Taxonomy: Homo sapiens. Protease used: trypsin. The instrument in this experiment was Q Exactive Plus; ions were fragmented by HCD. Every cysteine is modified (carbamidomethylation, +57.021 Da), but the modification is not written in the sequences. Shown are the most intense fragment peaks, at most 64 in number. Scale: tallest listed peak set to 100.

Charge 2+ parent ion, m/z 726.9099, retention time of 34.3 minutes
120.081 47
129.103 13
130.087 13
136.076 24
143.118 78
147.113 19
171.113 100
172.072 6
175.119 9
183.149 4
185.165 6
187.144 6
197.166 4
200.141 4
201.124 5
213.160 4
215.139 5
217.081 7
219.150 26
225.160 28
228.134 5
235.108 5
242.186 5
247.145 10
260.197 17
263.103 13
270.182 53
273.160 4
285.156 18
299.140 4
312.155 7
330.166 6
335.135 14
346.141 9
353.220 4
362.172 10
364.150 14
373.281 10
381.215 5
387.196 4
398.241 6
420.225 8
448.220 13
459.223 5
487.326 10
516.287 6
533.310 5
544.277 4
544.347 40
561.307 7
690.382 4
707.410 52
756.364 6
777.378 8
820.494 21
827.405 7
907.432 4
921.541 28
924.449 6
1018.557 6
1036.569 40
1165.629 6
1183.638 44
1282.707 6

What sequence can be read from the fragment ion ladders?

Precursor (2+) at m/z 726.9099: neutral mass 1451.805 Da.

y series, read from the C-terminus, starting from water plus a proton (19.018):
y1 147.113: +128.095 = K
y2 260.197: +113.084 = L/I
y3 373.281: +113.084 = L/I
y4 487.326: +114.045 = N
y5 544.347: +57.021 = G
y6 707.410: +163.063 = Y
y7 820.494: +113.084 = L/I
y8 921.541: +101.047 = T
y9 1036.569: +115.028 = D
y10 1183.638: +147.069 = F
y11 1282.707: +99.069 = V
Between the last y ion and the whole peptide (MH+): 170.11 = a gap that may be A + V, or G + L/I (this step gives no order)

b series, read from the N-terminus, beginning at a proton (1.007):
b2 171.113: +170.106 = a gap that may be A + V, or G + L/I (this step gives no order)
b3 270.182: +99.069 = V

The steps fix <170.106>VFDTLYGNLLK, where a mass stands for residues that they leave open. L is written for L/I.

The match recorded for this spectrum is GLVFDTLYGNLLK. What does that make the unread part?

170.106: GL, 170.106 by calculation
Peptide mass: 1451.802 Da (calculated).

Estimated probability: 99%
Fragment matches: 171.11 -> b2 | 143.12 -> a2 | 270.18 -> b3 | 707.41 -> y6 | 120.08 -> immonium F | 1183.64 -> y10 | 1036.57 -> y9 | 544.35 -> y5 | 921.54 -> y8 | 219.15 -> internal VF-28 | 136.08 -> immonium Y | 820.49 -> y7 | 147.11 -> y1 | 285.16 -> internal GNL | 260.20 -> y2 | 364.15 -> internal FDT | 335.14 -> internal YGN | 129.10 -> y1-18 | 448.22 -> internal LYGN | 130.09 -> y1-17 | 263.10 -> internal FD | 487.33 -> y4 | 362.17 -> internal VFD | 247.15 -> internal VF | 373.28 -> y3 | 346.14 -> internal FDT-18 | 312.16 -> internal DTL-18 | 217.08 -> internal DT | 187.14 -> internal TL-28 | 1018.56 -> y9-18 | 1282.71 -> y11 | 185.17 -> internal LV-28 | 1165.63 -> y10-18 | 398.24 -> internal GNLL | 172.07 -> internal GN | 330.17 -> internal DTL | 228.13 -> internal NL | 215.14 -> internal TL | 235.11 -> internal FD-28 | 242.19 -> a3 | 213.16 -> internal LV | 200.14 -> internal NL-28 | 690.38 -> y6-17